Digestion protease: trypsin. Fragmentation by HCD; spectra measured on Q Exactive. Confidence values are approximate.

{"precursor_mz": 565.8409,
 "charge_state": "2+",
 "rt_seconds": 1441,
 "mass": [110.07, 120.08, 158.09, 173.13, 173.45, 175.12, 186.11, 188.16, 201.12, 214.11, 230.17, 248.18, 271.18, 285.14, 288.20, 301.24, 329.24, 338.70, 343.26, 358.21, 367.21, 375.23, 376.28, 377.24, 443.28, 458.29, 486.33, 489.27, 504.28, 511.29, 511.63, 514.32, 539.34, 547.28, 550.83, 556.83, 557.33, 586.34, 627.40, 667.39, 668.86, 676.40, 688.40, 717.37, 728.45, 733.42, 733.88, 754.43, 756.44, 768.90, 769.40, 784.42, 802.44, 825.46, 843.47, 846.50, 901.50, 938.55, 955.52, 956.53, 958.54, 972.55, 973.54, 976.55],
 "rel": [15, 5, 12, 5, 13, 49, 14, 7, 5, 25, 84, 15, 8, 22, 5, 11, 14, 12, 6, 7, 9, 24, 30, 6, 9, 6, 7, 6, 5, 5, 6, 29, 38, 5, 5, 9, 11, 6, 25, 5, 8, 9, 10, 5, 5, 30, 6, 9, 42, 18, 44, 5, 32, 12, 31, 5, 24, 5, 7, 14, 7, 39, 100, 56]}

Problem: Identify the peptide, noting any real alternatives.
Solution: {"[TMT6plex]-VNALESLR": "99%"}

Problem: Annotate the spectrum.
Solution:
y1-NH3	158.09
y1	175.12
cleaved tag	230.17
y2-NH3	271.18
y2	288.20
a1	301.24
b1	329.24
y3-NH3	358.21
y3	375.23
b2	443.28
a3	486.33
y4	504.28
b3	514.32
precursor-H2O++	556.83
precursor-NH3++	557.33
b4	627.40
y6	688.40
a5	728.45
b5	756.44
y7	802.44
b6-H2O	825.46
b6	843.47
b7-H2O	938.55

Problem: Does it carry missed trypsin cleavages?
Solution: No site was missed.

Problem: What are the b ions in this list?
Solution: b1, b2, b3, b4, b5 and b6.

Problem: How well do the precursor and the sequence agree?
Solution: +1.3 ppm, based on a calculated m/z of 565.8402.